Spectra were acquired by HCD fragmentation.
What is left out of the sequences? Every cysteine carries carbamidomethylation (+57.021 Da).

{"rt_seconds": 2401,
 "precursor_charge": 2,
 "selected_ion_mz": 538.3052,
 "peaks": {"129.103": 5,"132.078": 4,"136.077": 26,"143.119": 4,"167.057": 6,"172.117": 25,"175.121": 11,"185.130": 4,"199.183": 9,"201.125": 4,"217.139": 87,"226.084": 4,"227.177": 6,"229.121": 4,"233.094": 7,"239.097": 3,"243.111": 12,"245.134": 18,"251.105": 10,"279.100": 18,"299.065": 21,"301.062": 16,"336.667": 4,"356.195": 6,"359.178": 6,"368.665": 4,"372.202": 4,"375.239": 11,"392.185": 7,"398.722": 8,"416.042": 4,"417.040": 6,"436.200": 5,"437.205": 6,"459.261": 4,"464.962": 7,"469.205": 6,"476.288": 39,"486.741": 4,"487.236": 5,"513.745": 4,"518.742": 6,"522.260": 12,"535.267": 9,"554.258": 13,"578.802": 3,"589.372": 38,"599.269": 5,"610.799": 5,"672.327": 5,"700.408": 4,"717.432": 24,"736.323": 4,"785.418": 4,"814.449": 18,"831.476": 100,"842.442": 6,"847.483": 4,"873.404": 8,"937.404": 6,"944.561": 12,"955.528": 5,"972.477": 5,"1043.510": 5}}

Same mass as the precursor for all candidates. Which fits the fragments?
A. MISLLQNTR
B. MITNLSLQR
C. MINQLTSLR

Answer: C

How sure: 99%
Ion assignments:
175.121,y1 +R
375.239,y3 +SL
476.288,y4 +T
589.372,y5 +L
717.432,y6 +Q
831.476,y7 +N
944.561,y8 +I
245.134,b2 +MI
359.178,b3 +N
487.236,b4 +Q
459.261,y4-17
700.408,y6-17
814.449,y7-17
217.139,a2
201.125,SL internal
243.111,NQ internal
356.195,INQ internal